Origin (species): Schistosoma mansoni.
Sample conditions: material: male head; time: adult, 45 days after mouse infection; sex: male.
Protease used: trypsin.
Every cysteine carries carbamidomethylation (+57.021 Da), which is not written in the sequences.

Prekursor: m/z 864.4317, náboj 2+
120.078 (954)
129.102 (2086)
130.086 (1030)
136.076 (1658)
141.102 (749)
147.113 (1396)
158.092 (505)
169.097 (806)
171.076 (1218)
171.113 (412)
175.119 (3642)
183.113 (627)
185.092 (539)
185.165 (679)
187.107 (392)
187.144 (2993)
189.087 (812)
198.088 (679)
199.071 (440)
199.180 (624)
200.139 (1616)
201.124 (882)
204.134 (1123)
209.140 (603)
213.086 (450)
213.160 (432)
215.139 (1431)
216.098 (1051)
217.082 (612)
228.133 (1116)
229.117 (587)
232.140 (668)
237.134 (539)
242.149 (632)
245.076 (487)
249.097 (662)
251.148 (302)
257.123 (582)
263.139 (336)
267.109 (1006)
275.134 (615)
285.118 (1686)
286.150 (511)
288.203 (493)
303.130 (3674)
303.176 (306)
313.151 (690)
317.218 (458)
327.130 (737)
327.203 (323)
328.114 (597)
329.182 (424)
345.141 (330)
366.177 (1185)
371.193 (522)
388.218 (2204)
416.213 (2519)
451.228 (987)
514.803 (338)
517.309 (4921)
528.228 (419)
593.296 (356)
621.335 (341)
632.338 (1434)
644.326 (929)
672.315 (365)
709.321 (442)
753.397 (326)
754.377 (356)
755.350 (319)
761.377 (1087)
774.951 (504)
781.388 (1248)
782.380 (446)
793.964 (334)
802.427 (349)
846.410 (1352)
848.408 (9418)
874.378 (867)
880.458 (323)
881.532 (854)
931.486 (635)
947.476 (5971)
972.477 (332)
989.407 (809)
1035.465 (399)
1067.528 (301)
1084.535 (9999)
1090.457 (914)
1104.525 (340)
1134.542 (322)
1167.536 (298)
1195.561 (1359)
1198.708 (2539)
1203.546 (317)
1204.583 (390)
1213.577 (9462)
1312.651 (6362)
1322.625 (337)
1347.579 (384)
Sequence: STNIVEHVSEDTLQR
Posterior probability: 0.99
Formula: C71H118N22O28 | Calculated monoisotopic mass: 1726.8486 Da | Intensity explained: 72% | Backbone bonds with an ion: 12 of 14 | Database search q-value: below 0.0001 | Protein match: Phosphomannomutase (G4VLR0) | Species: Schistosoma mansoni
What each peak is: 158.092 is y1-NH3+, 169.097 is int. VS-H2O, 171.076 is b2-H2O+, 175.119 is y1+, 185.165 is int. IV-CO, 187.107 is int. VS, 187.144 is int. TL-CO, 189.087 is b2+, 198.088 is int. TN-H2O, 199.071 is int. SE-H2O, 200.139 is int. NI-CO, 201.124 is int. VE-CO, 209.140 is int. HV-CO, 213.160 is int. IV, 215.139 is int. TL, 216.098 is int. TN, 217.082 is int. SE, 228.133 is int. NI, 229.117 is int. VE, 237.134 is int. HV, 242.149 is int. LQ, 245.076 is int. ED, 249.097 is int. EH-H2O, 267.109 is int. EH, 275.134 is a3+, 285.118 is b3-H2O+, 286.150 is y2-NH3+, 303.130 is b3+, 303.176 is y2+, 327.203 is int. NIV, 329.182 is int. TNI, 366.177 is int. VEH, 388.218 is a4+, 416.213 is b4+, 517.309 is y4+, 632.338 is y5+, 644.326 is b6+, 761.377 is y6+, 781.388 is b7+, 848.408 is y7+, 880.458 is b8+, 947.476 is y8+, 1084.535 is y9+, 1195.561 is y10-H2O+, 1213.577 is y10+, 1312.651 is y11+